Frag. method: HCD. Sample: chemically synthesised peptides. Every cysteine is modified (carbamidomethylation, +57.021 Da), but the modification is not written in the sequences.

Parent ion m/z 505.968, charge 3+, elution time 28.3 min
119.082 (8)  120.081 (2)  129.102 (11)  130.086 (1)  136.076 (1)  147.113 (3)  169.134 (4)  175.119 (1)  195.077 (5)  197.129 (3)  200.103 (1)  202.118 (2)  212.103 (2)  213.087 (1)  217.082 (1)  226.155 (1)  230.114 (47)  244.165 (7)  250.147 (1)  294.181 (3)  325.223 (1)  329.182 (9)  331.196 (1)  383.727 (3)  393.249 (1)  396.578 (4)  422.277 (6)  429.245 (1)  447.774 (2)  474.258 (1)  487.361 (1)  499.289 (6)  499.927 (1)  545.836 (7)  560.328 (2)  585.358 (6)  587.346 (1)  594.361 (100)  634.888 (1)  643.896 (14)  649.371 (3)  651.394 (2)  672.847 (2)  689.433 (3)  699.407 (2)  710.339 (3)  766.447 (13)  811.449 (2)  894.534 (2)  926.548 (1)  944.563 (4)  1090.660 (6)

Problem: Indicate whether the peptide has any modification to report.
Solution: Negative.

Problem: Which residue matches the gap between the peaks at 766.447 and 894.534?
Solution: The peaks are 128.087 apart, matching lysine (K) with residue mass 128.095.

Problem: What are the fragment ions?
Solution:
* 147.113 = y1
* 244.165 = y2
* 331.196 = y3
* 499.289 = y5
* 250.147 = y5^2
* 766.447 = y8
* 383.727 = y8^2
* 894.534 = y9
* 447.774 = y9^2
* 1090.660 = y11
* 545.836 = y11^2
* 594.361 = y12^2
* 396.578 = y12^3
* 643.896 = y13^2
* 230.114 = b2
* 329.182 = b3
* 129.102 = y1-18
* 130.086 = y1-17
* 226.155 = y2-18
* 585.358 = y12-18^2
* 634.888 = y13-18^2
* 699.407 = y14-17^2
* 212.103 = b2-18
* 213.087 = b2-17
* 202.118 = a2
* 169.134 = int VP-28
* 197.129 = int VP
* 294.181 = int VPP
* 325.223 = int PVK
* 393.249 = int VPPV
* 422.277 = int PPVK

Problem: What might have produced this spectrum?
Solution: TQVPPVKPGIPASPK
Posterior probability: 99%